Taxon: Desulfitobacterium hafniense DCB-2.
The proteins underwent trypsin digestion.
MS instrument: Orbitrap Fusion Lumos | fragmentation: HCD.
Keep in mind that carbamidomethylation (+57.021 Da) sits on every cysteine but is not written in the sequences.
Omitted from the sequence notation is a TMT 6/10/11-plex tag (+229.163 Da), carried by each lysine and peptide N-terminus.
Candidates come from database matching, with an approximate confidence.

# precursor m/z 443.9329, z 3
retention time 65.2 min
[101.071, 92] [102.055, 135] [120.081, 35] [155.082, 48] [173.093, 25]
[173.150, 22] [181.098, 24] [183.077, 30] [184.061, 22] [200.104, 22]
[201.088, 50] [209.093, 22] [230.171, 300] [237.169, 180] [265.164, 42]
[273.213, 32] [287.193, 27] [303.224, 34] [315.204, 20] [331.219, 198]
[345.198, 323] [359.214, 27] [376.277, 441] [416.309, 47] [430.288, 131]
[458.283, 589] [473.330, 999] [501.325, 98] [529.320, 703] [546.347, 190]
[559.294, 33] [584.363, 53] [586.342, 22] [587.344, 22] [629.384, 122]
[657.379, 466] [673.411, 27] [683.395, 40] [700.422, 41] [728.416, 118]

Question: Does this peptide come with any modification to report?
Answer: Yes. Reportable: deamidation on N1.

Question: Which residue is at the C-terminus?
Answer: Lysine, written K.

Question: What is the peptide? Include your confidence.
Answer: N[Deamidated]LAQAEPK
Posterior probability: 99%

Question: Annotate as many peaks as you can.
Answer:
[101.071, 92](imm(Q)) [102.055, 135](imm(E)) [120.081, 35](?) [155.082, 48](?) [173.093, 25](int. AE-CO)
[173.150, 22](?) [181.098, 24](?) [183.077, 30](int. AE-H2O) [184.061, 22](?) [200.104, 22](int. AQ)
[201.088, 50](int. AE) [209.093, 22](?) [230.171, 300](tag ion) [237.169, 180](y2²⁺) [265.164, 42](?)
[273.213, 32](?) [287.193, 27](?) [303.224, 34](?) [315.204, 20](?) [331.219, 198](?)
[345.198, 323](b1) [359.214, 27](?) [376.277, 441](y1) [416.309, 47](?) [430.288, 131](a2)
[458.283, 589](b2) [473.330, 999](y2) [501.325, 98](a3) [529.320, 703](b3) [546.347, 190](?)
[559.294, 33](?) [584.363, 53](y3-H2O) [586.342, 22](?) [587.344, 22](?) [629.384, 122](a4)
[657.379, 466](b4) [673.411, 27](y4) [683.395, 40](?) [700.422, 41](a5) [728.416, 118](b5)

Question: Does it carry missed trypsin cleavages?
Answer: Missed cleavages: none.

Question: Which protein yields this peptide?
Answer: Pyruvate:ferredoxin oxidoreductase (Dhaf_0054, B8FY18), residues 379 to 386.

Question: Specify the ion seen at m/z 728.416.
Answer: The signal at m/z 728.416 is annotated b5: the first 5 residues (NLAQA), charge 1+.

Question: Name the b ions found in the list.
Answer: b1, b2, b3, b4 and b5.